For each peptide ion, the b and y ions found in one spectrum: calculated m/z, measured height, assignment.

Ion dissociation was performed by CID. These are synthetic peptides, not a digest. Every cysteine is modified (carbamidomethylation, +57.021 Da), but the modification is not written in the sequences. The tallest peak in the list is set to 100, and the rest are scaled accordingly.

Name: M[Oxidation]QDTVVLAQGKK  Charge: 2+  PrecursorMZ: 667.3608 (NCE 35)
275.208 2 y2
276.101 21 b2
332.229 13 y3
372.242 1 y7++
391.128 27 b3
460.288 15 y4
472.300 2 y9++
492.176 15 b4
529.814 8 y10++
531.325 51 y5
591.244 12 b5
593.843 3 y11++
594.308 8 b11++
644.409 69 y6
690.313 12 b6
743.477 100 y7
803.397 11 b7
842.546 39 y8
874.434 10 b8
943.594 58 y9
1002.492 7 b9
1058.620 67 y10
1059.514 25 b10
1186.679 6 y11
1187.609 8 b11

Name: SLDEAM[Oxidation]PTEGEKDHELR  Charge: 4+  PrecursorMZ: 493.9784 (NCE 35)
144.605 1 y2++
175.119 1 y1
185.440 1 y4+++
201.123 48 b2
209.126 1 y3++
266.480 1 y6+++
277.656 3 y4++
288.203 3 y2
309.495 1 y7+++
316.150 13 b3
328.502 1 y8+++
335.169 2 y5++
371.516 2 y9+++
399.217 3 y6++
405.198 1 y10+++
417.246 3 y3
437.549 33 y11+++
445.193 8 b4
486.561 5 y12+++
510.240 48 y13+++
516.230 8 b5
553.254 30 y14+++
554.305 6 y4
556.770 14 y9++
562.570 1 b15+++
600.265 1 b16+++
607.294 3 y10++
629.291 8 y16+++
652.787 1 b12++
655.820 100 y11++
663.265 4 b6
669.331 2 y5
710.301 1 b13++
729.338 8 y12++
760.318 1 b7
764.857 25 y13++
797.426 1 y6
829.378 1 y14++
843.352 1 b15++
861.366 1 b8
899.894 1 b16++
926.469 1 y7
983.490 1 y8
990.408 1 b9
1047.430 1 b10
1176.473 1 b11
1213.581 1 y10
1310.634 1 y11

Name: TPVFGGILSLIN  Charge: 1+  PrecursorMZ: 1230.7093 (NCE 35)
359.229 1 y3
445.245 1 b4
446.261 1 y4
502.266 1 b5
559.287 2 b6
559.345 2 y5
672.372 14 b7
672.429 14 y6
729.451 1 y7
785.456 23 b8
786.472 4 y8
872.488 9 b9
933.540 7 y9
985.572 48 b10
1032.609 1 y10
1098.656 100 b11
1129.662 4 y11

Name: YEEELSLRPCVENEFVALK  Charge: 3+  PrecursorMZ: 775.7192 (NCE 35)
289.189 1 y5++
293.113 12 b2
331.234 1 y3
410.732 1 y7++
422.156 5 b3
430.302 1 y4
475.253 1 y8++
510.753 14 b8++
551.198 8 b4
559.280 1 b9++
577.371 2 y5
653.329 32 y11++
664.282 9 b5
688.829 3 b11++
706.413 1 y6
731.380 35 y12++
751.314 4 b6
753.351 8 b12++
787.922 17 y13++
810.372 1 b13++
820.456 2 y7
831.438 71 y14++
864.399 4 b7
874.893 2 b14++
887.980 35 y15++
948.428 3 b15++
949.499 4 y8
952.501 30 y16++
1017.022 100 y17++
1020.500 14 b8
1048.567 1 y9
1081.544 9 y18++
1117.552 1 b9
1208.598 1 y10
1277.583 1 b10
1305.651 10 y11
1376.651 1 b11
1505.694 1 b12
1619.737 1 b13

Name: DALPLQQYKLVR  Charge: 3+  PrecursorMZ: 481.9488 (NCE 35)
175.119 1 y1
187.071 41 b2
194.139 1 y3++
258.187 1 y4++
274.187 1 y2
300.155 97 b3
339.719 1 y5++
387.271 2 y3
397.208 2 b4
403.748 2 y6++
467.777 5 y7++
510.292 1 b5
515.366 1 y4
524.319 6 y8++
585.830 1 b10++
629.388 100 y10++
635.364 1 b11++
638.351 1 b6
664.906 1 y11++
678.430 1 y5
766.409 1 b7
806.488 1 y6
929.473 1 b8
934.547 1 y7
1047.631 1 y8
1057.568 1 b9
1170.652 1 b10

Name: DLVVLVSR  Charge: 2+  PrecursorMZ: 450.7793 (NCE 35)
175.119 5 y1
229.118 41 b2
237.655 1 y4++
262.151 16 y2
287.190 1 y5++
328.187 55 b3
336.724 9 y6++
361.219 28 y3
393.266 1 y7++
427.255 33 b4
474.303 46 y4
540.339 24 b5
573.372 100 y5
639.408 14 b6
672.440 50 y6
726.440 4 b7
785.524 1 y7

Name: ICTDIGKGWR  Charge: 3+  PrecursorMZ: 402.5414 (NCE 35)
175.119 1 y1
181.103 1 y2++
209.614 1 y3++
274.122 12 b2
302.172 2 y5++
358.714 58 y6++
361.198 1 y2
375.170 1 b3
394.702 1 b7++
416.227 2 y7++
418.220 5 y3
423.213 1 b8++
466.751 45 y8++
490.197 11 b4
516.253 1 b9++
546.766 100 y9++
603.281 3 b5
603.336 3 y5
660.302 1 b6
716.420 1 y6
788.397 1 b7
831.447 1 y7
845.419 1 b8
932.495 1 y8

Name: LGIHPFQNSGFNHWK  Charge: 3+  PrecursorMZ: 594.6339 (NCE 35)
171.113 1 b2
211.132 1 b4++
284.197 1 b3
292.651 1 y4++
333.192 14 y2
366.185 2 y5++
394.696 6 y6++
397.221 4 b7++
421.256 21 b4
438.212 10 y7++
454.243 7 b8++
470.251 4 y3
495.233 7 y8++
497.759 11 b9++
518.309 2 b5
526.270 3 b10++
559.262 3 y9++
584.294 10 y4
599.804 1 b11++
632.797 3 y10++
656.825 2 b12++
665.377 5 b6
681.323 100 y11++
725.355 28 b13++
731.362 11 y5
749.852 34 y12++
788.384 33 y6
793.436 10 b7
806.394 5 y13++
818.394 16 b14++
834.905 14 y14++
875.416 11 y7
907.478 6 b8
989.459 9 y8
994.510 2 b9
1051.532 3 b10
1117.517 1 y9
1198.600 1 b11
1264.586 2 y10
1312.643 1 b12
1361.639 1 y11
1449.702 1 b13

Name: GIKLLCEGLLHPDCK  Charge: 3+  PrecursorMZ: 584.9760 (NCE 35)
171.113 1 b2
260.115 1 y4++
263.192 1 b5++
299.208 2 b3
307.143 44 y2
328.645 7 y5++
343.207 1 b6++
385.187 3 y6++
407.728 1 b7++
412.292 14 b4
422.170 3 y3
436.239 1 b8++
441.729 2 y7++
470.239 9 y8++
492.781 2 b9++
519.223 42 y4
525.376 9 b5
534.761 1 y9++
549.323 3 b10++
614.776 15 y10++
617.852 25 b11++
656.282 15 y5
666.379 1 b12++
671.318 38 y11++
685.407 2 b6
723.892 100 b13++
727.860 48 y12++
769.366 8 y6
791.908 19 y13++
803.908 3 b14++
814.449 6 b7
871.471 3 b8
882.450 1 y7
939.472 5 y8
984.555 7 b9
1068.514 2 y9
1097.639 8 b10
1228.545 1 y10
1234.698 1 b11
1341.629 1 y11